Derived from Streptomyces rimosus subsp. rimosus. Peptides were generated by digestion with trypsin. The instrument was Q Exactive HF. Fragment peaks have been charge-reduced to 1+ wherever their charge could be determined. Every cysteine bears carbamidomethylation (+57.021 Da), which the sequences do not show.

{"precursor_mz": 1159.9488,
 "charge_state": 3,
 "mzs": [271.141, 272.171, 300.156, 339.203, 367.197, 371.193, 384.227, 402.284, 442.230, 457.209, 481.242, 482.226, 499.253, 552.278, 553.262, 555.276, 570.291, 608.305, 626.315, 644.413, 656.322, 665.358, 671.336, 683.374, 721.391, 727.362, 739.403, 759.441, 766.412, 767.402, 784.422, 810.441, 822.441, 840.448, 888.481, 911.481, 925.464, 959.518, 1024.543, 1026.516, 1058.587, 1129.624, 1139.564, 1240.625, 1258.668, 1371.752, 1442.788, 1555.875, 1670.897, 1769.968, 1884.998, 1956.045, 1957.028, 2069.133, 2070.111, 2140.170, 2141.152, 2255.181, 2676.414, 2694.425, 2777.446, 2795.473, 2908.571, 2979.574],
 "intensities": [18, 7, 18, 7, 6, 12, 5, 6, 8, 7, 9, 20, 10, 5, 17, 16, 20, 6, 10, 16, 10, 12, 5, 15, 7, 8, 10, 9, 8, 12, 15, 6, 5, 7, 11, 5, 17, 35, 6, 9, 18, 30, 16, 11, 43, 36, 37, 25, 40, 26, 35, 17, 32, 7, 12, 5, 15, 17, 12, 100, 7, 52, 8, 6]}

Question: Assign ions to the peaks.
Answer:
ion	m/z
y3+	402.284
y5+	644.413
y6+	759.441
y7+	888.481
y8+	959.518
y9+	1058.587
y10+	1129.624
y11+	1258.668
y12+	1371.752
y13+	1442.788
y14+	1555.875
y15+	1670.897
y16+	1769.968
y17+	1884.998
y18+	1956.045
y19+	2069.133
y20+	2140.170
y21+	2255.181
y26+	2694.425
y27+	2795.473
y28+	2908.571
y29+	2979.574
b3+	271.141
b4+	384.227
b5+	499.253
b6+	570.291
b7+	683.374
b8+	784.422
y26-H2O+	2676.414
y27-H2O+	2777.446
b4-NH3+	367.197
b5-H2O+	481.242
b5-NH3+	482.226
b6-H2O+	552.278
b6-NH3+	553.262
b7-H2O+	665.358
b8-H2O+	766.412
b8-NH3+	767.402
int. ALD	300.156
int. AALD	371.193
int. PAGTLD	555.276

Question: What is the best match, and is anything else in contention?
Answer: QAALDAITPAGTLDALADVDLAIEAVAEDLEVKR
Confidence: 99%
Alternatives: nothing close

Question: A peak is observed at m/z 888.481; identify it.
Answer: The ion y7+ gives the peak at m/z 888.481; it corresponds to the last 7 residues (EDLEVKR), charge 1+.

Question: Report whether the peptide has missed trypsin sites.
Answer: Yes, 1: after K33.